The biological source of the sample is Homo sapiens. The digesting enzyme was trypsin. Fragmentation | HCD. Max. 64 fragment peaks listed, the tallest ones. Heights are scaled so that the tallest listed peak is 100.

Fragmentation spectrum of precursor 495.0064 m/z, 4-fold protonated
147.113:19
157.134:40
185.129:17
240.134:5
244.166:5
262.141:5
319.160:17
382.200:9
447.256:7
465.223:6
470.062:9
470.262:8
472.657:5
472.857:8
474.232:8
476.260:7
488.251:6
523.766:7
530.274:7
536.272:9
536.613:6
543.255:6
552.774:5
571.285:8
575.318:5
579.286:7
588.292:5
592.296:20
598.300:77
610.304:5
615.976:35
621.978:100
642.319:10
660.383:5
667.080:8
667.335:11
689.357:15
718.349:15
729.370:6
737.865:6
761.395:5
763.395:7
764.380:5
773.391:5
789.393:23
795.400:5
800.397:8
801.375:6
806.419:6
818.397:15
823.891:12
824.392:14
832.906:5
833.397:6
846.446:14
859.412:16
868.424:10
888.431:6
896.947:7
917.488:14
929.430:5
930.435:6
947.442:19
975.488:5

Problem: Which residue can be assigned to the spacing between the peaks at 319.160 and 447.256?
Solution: A gap of 128.096 fits lysine (K), residue mass 128.095.

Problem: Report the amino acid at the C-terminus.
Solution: Lysine, symbol K.

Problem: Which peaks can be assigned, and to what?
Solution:
m/z 147.113: y1
m/z 262.141: y2
m/z 319.160: y3
m/z 447.256: y4
m/z 575.318: y5
m/z 689.357: y6
m/z 818.397: y7
m/z 947.442: y8
m/z 474.232: y8++
m/z 536.272: y13+++
m/z 868.424: y14++
m/z 579.286: y14+++
m/z 896.947: y15++
m/z 598.300: y15+++
m/z 621.978: y16+++
m/z 185.129: b2
m/z 800.397: y7-H2O
m/z 801.375: y7-NH3
m/z 929.430: y8-H2O
m/z 465.223: y8-H2O++
m/z 795.400: y13-NH3++
m/z 888.431: y15-NH3++
m/z 157.134: a2

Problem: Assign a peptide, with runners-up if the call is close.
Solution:
  LAGEERVFKEENQKGDK	99%

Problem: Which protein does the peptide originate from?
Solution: Bcl-2-associated transcription factor 1 (BCLAF1, Q9NYF8), residues 668 to 684.

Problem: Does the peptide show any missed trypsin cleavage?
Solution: Missed cleavage count: 3; located after R6, K9 and K14.